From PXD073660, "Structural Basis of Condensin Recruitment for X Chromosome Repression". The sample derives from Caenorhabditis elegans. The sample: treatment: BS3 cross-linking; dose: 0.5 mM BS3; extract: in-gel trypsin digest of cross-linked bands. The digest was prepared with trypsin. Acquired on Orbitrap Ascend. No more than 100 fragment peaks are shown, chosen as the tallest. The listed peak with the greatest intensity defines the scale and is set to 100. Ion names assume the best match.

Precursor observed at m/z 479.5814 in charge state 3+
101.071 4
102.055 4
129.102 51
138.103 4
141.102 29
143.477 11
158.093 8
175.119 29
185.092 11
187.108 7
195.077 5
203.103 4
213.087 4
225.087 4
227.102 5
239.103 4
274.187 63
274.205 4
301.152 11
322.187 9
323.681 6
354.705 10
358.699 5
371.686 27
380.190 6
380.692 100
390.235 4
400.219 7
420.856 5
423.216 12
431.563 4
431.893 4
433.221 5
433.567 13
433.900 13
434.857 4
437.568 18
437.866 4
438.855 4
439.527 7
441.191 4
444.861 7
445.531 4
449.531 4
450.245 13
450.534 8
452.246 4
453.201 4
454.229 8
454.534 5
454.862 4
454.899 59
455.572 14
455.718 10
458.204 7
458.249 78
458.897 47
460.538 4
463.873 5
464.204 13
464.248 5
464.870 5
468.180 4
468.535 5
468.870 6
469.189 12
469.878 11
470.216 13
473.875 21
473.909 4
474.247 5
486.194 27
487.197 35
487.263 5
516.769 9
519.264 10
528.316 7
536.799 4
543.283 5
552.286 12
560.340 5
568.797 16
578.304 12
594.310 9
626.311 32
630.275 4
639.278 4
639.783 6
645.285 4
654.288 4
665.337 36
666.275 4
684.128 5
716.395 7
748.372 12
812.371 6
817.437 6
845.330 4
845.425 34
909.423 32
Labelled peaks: {"101.071": "Q immonium", "158.093": "y1-NH3", "175.119": "y1", "301.152": "b2", "322.187": "y2", "400.219": "b3", "433.221": "y3-NH3", "450.245": "y3", "458.249": "prec-CH4SO^3", "473.909": "prec-NH3^3", "474.247": "prec-NH3^3 isotope", "487.263": "y8-CH4SO^2", "519.264": "y8^2", "528.316": "b4", "536.799": "y9-CH4SO^2", "568.797": "y9^2", "578.304": "y4", "665.337": "y5", "748.372": "y6-CH4SO", "812.371": "y6", "845.425": "y7-CH4SO", "909.423": "y7"}
Sequences that fit:
- KD(cam)VKPM(ox)SQQFR (0.45)
- K(cam)DVKPM(ox)SQQFR (0.30)
- (cam)-KDVKPM(ox)SQQFR (0.10)